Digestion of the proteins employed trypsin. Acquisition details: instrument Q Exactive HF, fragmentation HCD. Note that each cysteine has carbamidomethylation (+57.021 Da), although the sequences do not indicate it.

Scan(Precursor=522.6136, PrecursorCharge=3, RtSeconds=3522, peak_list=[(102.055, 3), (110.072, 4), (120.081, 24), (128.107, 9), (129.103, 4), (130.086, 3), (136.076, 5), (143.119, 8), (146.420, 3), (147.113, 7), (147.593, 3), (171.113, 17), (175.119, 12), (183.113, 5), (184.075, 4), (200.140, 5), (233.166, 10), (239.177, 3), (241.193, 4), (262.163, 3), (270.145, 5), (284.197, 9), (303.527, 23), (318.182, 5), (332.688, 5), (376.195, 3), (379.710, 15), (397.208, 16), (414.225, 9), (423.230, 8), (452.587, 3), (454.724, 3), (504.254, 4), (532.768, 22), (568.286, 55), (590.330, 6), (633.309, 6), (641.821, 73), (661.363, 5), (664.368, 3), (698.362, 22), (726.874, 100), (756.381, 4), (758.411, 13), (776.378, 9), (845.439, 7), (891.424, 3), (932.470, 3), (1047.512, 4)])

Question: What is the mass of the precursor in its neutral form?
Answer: Subtract 1.00728 from the m/z and multiply the result by 3: 1564.819 Da.

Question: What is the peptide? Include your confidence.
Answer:
1) IGLFAGVDEFRWR, near certain

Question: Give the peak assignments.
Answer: y1 (175.119) | y4 (664.368) | y4(2+) (332.688) | y5(2+) (397.208) | y6(2+) (454.724) | y7(2+) (504.254) | y8(2+) (532.768) | y9(2+) (568.286) | y10(2+) (641.821) | y11(2+) (698.362) | y12(2+) (726.874) | b2 (171.113) | b3 (284.197) | y5-17 (776.378) | y10-17(2+) (633.309) | a2 (143.119) | int(GLF) (318.182) | imm E (102.055) | imm F (120.081)

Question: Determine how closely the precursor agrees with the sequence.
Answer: By calculation the m/z is 522.6123, which means an error of +2.5 ppm.